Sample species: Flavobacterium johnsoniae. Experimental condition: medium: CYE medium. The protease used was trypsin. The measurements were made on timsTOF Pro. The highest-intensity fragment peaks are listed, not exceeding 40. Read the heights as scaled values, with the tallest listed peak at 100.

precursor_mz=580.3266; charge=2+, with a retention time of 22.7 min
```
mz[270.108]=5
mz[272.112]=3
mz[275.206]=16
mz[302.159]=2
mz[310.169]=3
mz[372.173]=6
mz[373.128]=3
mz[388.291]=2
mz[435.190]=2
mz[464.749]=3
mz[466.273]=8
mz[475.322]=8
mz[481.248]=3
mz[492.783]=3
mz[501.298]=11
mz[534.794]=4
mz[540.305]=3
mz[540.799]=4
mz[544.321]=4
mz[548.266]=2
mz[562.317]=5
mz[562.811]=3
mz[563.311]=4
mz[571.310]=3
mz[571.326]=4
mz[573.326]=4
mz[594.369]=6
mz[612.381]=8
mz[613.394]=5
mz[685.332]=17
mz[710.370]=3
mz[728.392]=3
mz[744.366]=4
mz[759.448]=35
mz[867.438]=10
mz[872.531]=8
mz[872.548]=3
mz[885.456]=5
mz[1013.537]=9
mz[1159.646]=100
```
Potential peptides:
#1 GTEIFHSLKK: 99%
Modified residues: none; Explained intensity: 72%; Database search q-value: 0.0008; Protein: Enolase (eno, A5FN12); Measured neutral mass: 1158.639 Da; Order not fixed by the main ion series: G1-E3
Annotated peaks:
270.108,b3-H2O
275.206,y2
388.291,y3
466.273,int(HSLK)
475.322,y4
492.783,y8-NH3++
548.266,b5
571.326,p-H2O++
594.369,y5-H2O
612.381,y5
685.332,b6
759.448,y6
867.438,b8-H2O
872.531,y7
1013.537,b9
1159.646,p